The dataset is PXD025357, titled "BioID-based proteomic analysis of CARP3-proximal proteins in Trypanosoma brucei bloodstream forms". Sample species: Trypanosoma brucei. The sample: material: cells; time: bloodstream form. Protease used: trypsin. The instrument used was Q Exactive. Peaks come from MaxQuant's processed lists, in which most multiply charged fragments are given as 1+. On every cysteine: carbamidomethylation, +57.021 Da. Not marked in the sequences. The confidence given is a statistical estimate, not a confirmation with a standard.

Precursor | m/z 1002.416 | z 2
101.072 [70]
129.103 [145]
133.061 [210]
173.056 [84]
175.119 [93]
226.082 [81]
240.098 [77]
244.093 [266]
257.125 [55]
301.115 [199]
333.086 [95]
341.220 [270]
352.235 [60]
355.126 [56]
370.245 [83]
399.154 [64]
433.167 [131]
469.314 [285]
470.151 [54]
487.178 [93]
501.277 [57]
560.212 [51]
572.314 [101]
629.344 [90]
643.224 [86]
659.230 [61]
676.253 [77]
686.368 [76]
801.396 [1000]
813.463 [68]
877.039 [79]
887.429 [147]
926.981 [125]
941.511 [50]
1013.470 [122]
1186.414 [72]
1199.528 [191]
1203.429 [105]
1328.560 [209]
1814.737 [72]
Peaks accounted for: 133.061 [y1 +N] | 433.167 [y4 +NEG] | 676.253 [y7 +N(+0.98)GA] | 1203.429 [y12] | 370.245 [b3 +KLQ] | 469.314 [b4 +V] | 629.344 [b5 +C] | 686.368 [b6 +G] | 801.396 [b7 +D] | 1013.470 [b9 +PD] | 1199.528 [b11 +GE] | 1328.560 [b12 +E] | 1814.737 [b17] | 173.056 [y2-NH3] | 301.115 [y3-H2O] | 487.178 [y5-NH3] | 659.230 [y7-NH3] | 1186.414 [y12-NH3] | 352.235 [b3-H2O] | 226.082 [int(NE-H2O)] | 244.093 [int(NE)] | 333.086 [int(CGD)] | 341.220 [int(LQV)] | 399.154 [int(PDGE)] | 643.224 [int(PDGEEN(+0.98))] | 101.072 [immonium Q]
Possible sequences:
1. KLQVCGDPDGEEN(+0.98)GANEGN: 85%
2. KLQVCGDPDGEENGAN(+0.98)EGN: 5%
These differ only in where the modification sits.
Modifications: deamidation on N13 | Elemental formula: C78H122N24O36S | Backbone bonds with an ion: 11 of 18 | Observed mass: 2002.817 Da